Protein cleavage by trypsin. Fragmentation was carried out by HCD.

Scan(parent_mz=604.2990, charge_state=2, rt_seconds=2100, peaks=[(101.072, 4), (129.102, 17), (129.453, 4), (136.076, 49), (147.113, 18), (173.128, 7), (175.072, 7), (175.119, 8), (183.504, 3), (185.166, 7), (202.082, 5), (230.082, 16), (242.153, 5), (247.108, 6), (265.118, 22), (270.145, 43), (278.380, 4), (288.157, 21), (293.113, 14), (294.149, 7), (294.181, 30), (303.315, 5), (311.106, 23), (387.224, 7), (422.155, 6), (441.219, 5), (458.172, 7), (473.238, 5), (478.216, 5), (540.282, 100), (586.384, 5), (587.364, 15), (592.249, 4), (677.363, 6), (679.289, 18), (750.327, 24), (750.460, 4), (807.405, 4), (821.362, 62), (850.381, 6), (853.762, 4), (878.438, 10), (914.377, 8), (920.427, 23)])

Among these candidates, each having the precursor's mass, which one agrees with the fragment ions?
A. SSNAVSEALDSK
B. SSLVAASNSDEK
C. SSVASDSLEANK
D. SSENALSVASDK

The answer is B, SSLVAASNSDEK. The counts of b and y ions that match are 2 for A, 10 for B, 2 for C and 2 for D.

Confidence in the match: 0.90
Peaks accounted for:
y1	147.113
y4	478.216
y5	592.249
y6	679.289
y7	750.327
y8	821.362
y9	920.427
b2	175.072
b3	288.157
b4	387.224
y1-H2O	129.102
b3-H2O	270.145